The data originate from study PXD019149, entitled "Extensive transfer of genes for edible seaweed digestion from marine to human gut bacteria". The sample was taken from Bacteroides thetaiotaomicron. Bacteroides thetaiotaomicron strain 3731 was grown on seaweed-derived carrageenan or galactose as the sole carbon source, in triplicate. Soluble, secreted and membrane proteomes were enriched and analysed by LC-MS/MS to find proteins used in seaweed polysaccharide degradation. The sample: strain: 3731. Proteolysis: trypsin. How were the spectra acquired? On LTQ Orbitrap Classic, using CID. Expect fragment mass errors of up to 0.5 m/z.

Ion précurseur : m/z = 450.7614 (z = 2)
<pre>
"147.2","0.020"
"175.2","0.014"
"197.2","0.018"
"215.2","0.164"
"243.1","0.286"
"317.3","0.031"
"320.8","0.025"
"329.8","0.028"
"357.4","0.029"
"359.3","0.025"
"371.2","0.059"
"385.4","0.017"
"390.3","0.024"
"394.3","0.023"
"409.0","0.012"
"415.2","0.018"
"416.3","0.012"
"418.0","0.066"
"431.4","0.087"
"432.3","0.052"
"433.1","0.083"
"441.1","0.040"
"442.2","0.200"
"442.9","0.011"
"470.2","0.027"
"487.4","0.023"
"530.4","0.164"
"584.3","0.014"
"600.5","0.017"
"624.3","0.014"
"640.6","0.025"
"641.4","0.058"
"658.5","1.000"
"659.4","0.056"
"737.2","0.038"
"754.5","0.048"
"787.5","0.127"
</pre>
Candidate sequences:
- IEQVNGIK [0.99]
Chemical formula: C39H69N11O13; Precursor error: +0.7 ppm; Share of listed intensity explained: 78%; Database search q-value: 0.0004; Precursor neutral mass: 899.508 Da; Order taken from the database: G6-I7
Fragment assignments:
  147.2 y1
  317.3 y3
  431.4 y4
  530.4 y5
  658.5 y6
  329.8 y6++
  787.5 y7
  394.3 y7++
  243.1 b2
  371.2 b3
  470.2 b4
  754.5 b7
  215.2 a2
  442.2 parent-H2O++
  659.4 y6 isotope